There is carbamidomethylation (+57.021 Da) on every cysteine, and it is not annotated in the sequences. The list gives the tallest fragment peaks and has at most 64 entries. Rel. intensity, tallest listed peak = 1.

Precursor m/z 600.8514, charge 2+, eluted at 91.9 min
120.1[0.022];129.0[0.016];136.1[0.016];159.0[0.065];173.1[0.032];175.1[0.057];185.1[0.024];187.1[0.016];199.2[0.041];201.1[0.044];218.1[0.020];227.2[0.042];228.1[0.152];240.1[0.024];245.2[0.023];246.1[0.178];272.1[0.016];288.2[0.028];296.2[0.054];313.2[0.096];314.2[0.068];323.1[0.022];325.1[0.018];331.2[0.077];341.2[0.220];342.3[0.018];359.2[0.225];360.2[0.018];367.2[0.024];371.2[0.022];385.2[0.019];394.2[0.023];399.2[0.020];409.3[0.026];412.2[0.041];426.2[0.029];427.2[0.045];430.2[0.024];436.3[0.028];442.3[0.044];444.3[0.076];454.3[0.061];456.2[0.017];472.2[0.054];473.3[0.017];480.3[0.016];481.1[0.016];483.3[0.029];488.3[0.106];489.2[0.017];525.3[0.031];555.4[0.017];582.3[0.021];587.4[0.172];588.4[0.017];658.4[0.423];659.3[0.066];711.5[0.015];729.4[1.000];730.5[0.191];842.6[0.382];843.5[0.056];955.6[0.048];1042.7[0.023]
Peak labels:
175.1  y1
288.2  y2
488.3  y4
587.4  y5
658.4  y6
729.4  y7
842.6  y8
955.6  y9
1042.7  y10
159.0  b2
246.1  b3
472.2  b5
228.1  b3-H2O
341.2  b4-H2O
454.3  b5-H2O
525.3  b6-H2O
218.1  a3
331.2  a4
444.3  a5
359.2  b4 or y3
473.3  b5 M+1
489.2  y4 M+1
588.4  y5 M+1
659.3  y6 M+1
730.5  y7 M+1
843.5  y8 M+1
Possible identities:
  TGSLIAAVEALR (99%)
PTMs: none
Molecular formula: C52H93N15O17
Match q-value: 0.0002
Protein: Phospholipase D (N4G62_06440, A0ABU5LPM4)
Location: 395-406
Measured neutral mass: 1199.688 Da

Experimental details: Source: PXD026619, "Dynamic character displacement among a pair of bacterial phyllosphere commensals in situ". Species listed for the study: Rhizobium sp. Leaf68 and Sphingomonas sp. Leaf257. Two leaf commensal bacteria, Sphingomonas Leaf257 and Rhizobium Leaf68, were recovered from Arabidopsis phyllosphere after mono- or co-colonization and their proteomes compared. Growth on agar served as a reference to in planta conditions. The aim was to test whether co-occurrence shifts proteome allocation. Cell pellets lysed in urea with sonication, reduced, alkylated, trypsin digested, C18 desalted; analysed by nanoUPLC on Orbitrap Fusion Tribrid, 3% ACN/0.1% FA resolubilization. Digest: trypsin. Instrument: Orbitrap Fusion (fragmentation by HCD). Expect fragment mass errors of up to 0.5 m/z.